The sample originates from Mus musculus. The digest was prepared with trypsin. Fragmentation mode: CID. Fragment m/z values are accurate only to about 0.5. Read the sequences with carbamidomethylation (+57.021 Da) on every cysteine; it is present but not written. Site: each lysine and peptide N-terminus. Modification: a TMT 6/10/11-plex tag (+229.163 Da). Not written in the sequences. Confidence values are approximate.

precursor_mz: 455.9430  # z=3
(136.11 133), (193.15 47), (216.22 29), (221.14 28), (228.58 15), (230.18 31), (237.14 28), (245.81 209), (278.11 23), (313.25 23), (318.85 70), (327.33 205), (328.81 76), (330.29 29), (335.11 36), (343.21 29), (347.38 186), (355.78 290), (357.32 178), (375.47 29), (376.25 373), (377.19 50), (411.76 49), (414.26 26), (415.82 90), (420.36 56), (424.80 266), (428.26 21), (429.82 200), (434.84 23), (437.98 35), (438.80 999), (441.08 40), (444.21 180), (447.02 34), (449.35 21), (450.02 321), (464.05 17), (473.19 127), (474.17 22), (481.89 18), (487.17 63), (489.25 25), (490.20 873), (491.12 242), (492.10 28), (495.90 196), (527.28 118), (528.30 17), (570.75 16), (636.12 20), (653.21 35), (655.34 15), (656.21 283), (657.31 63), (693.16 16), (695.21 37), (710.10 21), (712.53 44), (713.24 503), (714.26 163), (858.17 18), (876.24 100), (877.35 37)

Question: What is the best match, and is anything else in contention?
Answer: ALLEGYNK
Confidence: confident

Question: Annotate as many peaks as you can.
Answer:
- 136.11: imm Y
- 245.81: y2^2
- 327.33: y3^2
- 328.81: b4^2
- 355.78: y4^2
- 357.32: b5^2
- 376.25: y1
- 377.19: y1 13C
- 414.26: b2
- 420.36: y5^2
- 429.82: b6-H2O^2
- 438.80: b6^2
- 450.02: p-H2O^3
- 473.19: y2-NH3
- 474.17: y2-NH3 13C
- 490.20: y2
- 491.12: y2 13C
- 495.90: b7^2
- 527.28: b3
- 528.30: b3 13C
- 653.21: y3
- 656.21: b4
- 657.31: b4 13C
- 713.24: b5
- 714.26: b5 13C
- 876.24: b6
- 877.35: b6 13C

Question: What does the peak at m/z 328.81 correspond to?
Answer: m/z: 328.81 | Ion: b4^2 | Description: the first 4 residues (ALLE), charge 2+

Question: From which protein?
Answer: Dynactin subunit 3 (Dctn3, Q9Z0Y1), residues 149 to 156.

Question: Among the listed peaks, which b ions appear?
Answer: b2, b3, b4, b5, b6 and b7.